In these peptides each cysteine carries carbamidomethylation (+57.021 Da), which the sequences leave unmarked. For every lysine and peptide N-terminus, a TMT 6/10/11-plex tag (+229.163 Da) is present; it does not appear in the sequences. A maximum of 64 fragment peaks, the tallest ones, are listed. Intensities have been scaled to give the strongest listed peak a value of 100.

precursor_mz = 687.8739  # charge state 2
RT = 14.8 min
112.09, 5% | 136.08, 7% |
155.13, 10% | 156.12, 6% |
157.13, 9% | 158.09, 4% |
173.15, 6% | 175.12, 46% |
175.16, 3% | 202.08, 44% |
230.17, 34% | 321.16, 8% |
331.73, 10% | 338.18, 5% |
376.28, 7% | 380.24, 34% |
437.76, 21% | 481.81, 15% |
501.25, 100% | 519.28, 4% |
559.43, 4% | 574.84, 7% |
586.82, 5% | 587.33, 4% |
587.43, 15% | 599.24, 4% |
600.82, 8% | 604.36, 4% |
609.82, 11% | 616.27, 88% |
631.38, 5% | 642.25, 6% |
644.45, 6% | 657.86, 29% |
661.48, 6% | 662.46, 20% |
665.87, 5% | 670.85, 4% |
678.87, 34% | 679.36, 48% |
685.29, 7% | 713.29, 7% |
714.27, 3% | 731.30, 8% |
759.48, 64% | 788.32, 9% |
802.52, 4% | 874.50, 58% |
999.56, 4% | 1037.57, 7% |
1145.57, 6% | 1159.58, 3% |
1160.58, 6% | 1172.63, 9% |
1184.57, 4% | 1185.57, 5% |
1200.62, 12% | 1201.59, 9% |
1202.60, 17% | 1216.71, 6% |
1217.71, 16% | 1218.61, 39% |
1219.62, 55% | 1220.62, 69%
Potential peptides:
  KGN(+0.98)DYYR (prob. 0.99)
Precursor mass error: -0.9 ppm
Share of listed intensity explained: 55%
Bonds covered: 6 of 6
Stretches of unproven order: none
Annotated peaks: 501.25 = y3; 616.27 = y4; 759.48 = b3; 874.50 = b4; 679.36 = prec-17^2; 175.12 = y1; 678.87 = prec-18^2; 230.17 = intact tag; 437.76 = b4^2; 587.43 = b1; 1200.62 = b6; 788.32 = y6; 1172.63 = a6; 321.16 = y2-17; 600.82 = b6^2; 731.30 = y5; 713.29 = y5-18; 136.08 = Imm-Y; 1037.57 = b5; 644.45 = b2; 112.09 = Imm-R-17; 338.18 = y2; 158.09 = y1-17; 599.24 = y4-17; 559.43 = a1; 519.28 = b5^2; 714.27 = y5-17

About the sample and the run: Sample source (organism): Chryseobacterium sp. P567. The sample: strain: WX1; material: cells; time: 24 h; medium: doxycycline degradation medium. Digest: trypsin. Measured on Orbitrap Exploris 480 (HCD).